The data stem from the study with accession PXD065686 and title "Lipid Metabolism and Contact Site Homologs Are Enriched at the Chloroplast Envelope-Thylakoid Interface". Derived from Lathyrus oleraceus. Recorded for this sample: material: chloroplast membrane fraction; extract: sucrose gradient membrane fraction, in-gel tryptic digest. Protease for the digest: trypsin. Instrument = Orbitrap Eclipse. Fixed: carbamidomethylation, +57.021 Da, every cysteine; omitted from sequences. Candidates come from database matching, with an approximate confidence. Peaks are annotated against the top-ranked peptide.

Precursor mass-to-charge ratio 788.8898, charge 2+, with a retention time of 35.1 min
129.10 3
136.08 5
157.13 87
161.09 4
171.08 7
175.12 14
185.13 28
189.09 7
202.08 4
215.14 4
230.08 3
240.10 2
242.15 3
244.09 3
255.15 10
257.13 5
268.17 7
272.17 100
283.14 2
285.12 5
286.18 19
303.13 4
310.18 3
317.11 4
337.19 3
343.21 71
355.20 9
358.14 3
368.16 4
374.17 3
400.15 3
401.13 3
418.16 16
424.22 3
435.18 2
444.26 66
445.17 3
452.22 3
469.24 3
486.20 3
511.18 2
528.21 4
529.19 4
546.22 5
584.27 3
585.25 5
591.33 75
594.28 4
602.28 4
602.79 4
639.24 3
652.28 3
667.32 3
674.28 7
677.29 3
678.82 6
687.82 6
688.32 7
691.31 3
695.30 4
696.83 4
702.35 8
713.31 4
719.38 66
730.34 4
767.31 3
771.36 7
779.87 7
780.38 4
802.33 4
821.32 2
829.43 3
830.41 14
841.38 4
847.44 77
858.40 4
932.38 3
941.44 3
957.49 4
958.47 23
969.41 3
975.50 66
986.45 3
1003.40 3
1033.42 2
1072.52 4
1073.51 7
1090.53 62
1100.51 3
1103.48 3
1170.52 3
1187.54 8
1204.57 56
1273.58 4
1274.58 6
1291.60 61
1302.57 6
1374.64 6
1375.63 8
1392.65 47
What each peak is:
175.12: y1 +R
272.17: y2 +P
343.21: y3 +A
444.26: y4 +T
591.33: y5 +F
719.38: y6 +Q
847.44: y7 +Q
424.22: y7 2+
975.50: y8 +Q
1090.53: y9 +D
1204.57: y10 +N
602.79: y10 2+
1291.60: y11 +S
1392.65: y12 +T
696.83: y12 2+
185.13: b2 +AI
286.18: b3 +T
602.28: b6 +SND
730.34: b7 +Q
858.40: b8 +Q
986.45: b9 +Q
255.15: y2-NH3
702.35: y6-NH3
829.43: y7-H2O
830.41: y7-NH3
957.49: y8-H2O
958.47: y8-NH3
1072.52: y9-H2O
1073.51: y9-NH3
1187.54: y10-NH3
594.28: y10-NH3 2+
1274.58: y11-NH3
1374.64: y12-H2O
1375.63: y12-NH3
687.82: y12-H2O 2+
688.32: y12-NH3 2+
268.17: b3-H2O
355.20: b4-H2O
469.24: b5-H2O
584.27: b6-H2O
585.25: b6-NH3
713.31: b7-NH3
841.38: b8-NH3
157.13: a2
780.38: precursor-NH3 2+
161.09: int TS-CO
171.08: int TS-H2O
189.09: int TS
202.08: int SN
215.14: int IT
230.08: int ND
244.09: int DQ
257.13: int QQ
285.12: int TSN-H2O
303.13: int TSN
317.11: int SND
358.14: int NDQ
418.16: int TSND
445.17: int SNDQ
Proposed sequence: AITSNDQQQFTAPR (confidence 99%)
Molecular formula: C66H105N21O24; Intensity explained: 89%; Backbone bonds with an ion: 12 of 13; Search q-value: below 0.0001; Precursor neutral mass: 1575.765 Da; Order not shown by the fragments: A1-I2